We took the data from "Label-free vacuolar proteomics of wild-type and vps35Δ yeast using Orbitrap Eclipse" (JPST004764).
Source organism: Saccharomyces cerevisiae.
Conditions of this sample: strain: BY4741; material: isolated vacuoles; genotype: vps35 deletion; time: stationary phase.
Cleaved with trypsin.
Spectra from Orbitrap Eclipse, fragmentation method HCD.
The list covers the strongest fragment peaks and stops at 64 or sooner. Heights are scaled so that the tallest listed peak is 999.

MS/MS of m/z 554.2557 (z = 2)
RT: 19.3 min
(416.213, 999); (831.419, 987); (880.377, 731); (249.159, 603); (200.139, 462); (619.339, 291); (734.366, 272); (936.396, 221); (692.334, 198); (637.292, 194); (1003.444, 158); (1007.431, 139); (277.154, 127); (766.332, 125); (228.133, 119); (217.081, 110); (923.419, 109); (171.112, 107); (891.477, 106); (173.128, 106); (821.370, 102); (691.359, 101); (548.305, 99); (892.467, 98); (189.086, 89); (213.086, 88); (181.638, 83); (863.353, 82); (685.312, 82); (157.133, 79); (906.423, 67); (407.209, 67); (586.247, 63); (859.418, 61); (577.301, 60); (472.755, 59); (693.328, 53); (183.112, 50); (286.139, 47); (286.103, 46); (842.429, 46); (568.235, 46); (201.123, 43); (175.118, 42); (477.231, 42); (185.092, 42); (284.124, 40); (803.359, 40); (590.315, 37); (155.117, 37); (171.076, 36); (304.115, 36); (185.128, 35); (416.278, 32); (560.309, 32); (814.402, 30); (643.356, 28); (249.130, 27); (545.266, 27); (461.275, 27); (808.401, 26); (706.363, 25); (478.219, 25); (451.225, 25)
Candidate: NINEGEFER (confidence 98%)
Modified residues: none
Theoretical neutral mass: 1106.4993 Da
Bonds covered: 5 of 8
From protein: Peroxisomal membrane protein PEX30 (PEX30, Q06169)
Protein positions: 473-481
Neutral mass: 1106.497 Da
Specificity: one end was not made by the enzyme
Residues the ladder does not order: N1-I2, G5-E6, F7-E8
Fragment ions: y1+ at 175.118, a2+ at 200.139, b2+ at 228.133, y3+ at 451.225, y5+ at 637.292, y6+ at 766.332, y7-NH3+ at 863.353, y7+ at 880.377